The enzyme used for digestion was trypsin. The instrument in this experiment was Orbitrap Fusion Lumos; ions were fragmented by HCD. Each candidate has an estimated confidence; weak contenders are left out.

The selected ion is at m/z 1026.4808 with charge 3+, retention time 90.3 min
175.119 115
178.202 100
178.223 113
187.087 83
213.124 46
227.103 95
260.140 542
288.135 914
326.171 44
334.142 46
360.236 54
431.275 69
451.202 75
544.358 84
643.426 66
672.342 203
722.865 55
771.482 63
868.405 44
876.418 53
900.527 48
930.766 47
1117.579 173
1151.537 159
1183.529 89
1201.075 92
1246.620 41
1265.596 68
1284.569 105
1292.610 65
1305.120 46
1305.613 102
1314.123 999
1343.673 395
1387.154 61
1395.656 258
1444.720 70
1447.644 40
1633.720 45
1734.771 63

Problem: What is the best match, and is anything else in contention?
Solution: TWYPEVPRC(cam)EWETPEGC(cam)EQVLAGKR
Reliability: 99%
Competing matches: none in contention

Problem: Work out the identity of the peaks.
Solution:
y1 175.119
internal-PE 227.103
a2 260.140
b2 288.135
internal-PEV 326.171
y3 360.236
y4 431.275
b3 451.202
y5 544.358
y6 643.426
y12(2+) 672.342
y13(2+) 722.865
y7 771.482
y22(3+) 876.418
y8 900.527
y23(3+) 930.766
y10 1117.579
y19(2+) 1151.537
y20(2+) 1201.075
y11 1246.620
y21(2+) 1265.596
y22-H2O(2+) 1305.120
y22-NH3(2+) 1305.613
y22(2+) 1314.123
y12 1343.673
y23-NH3(2+) 1387.154
y23(2+) 1395.656
y13 1444.720
b12 1633.720
b13 1734.771